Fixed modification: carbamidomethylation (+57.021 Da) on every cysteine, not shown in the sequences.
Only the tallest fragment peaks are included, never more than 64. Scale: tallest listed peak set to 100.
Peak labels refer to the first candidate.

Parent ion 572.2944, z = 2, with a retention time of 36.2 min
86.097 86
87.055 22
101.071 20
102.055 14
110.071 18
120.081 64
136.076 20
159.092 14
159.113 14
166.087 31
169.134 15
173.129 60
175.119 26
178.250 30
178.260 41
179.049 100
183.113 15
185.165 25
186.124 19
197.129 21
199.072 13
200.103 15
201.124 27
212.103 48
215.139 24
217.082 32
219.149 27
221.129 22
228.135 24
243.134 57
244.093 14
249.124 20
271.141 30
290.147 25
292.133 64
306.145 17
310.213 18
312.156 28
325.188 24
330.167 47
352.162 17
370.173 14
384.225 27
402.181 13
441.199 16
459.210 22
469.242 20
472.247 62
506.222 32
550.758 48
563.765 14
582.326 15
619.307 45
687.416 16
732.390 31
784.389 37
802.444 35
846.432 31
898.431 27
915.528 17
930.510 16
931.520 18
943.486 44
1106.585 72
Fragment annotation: {"y1": 179.049, "y2": 292.133, "b4": 370.173, "b5": 469.242, "b6": 582.326, "y3-H2O": 402.181, "b4-H2O": 352.162, "L/I immonium": 86.097, "N immonium": 87.055, "Q immonium": 101.071}
Leading candidate: ASNPVIAAQLC, 0.85
Calculated monoisotopic mass: 1142.5754 Da; Precursor error: -1.0 ppm; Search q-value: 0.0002; From protein: Band 4.1-like protein 4B (EPB41L4B, Q9H329); Protein positions: 427-437; Taxon: Homo sapiens; Neutral mass: 1142.574 Da; Termini: one end was not made by the enzyme

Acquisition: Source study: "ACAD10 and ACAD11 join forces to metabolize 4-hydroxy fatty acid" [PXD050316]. The sample originates from Homo sapiens. The sample: material: cell lysate affinity pull-down; extract: anti-HA pull-down. Proteins were cut into peptides with trypsin. Recorded with HCD fragmentation (instrument: Orbitrap Fusion Lumos).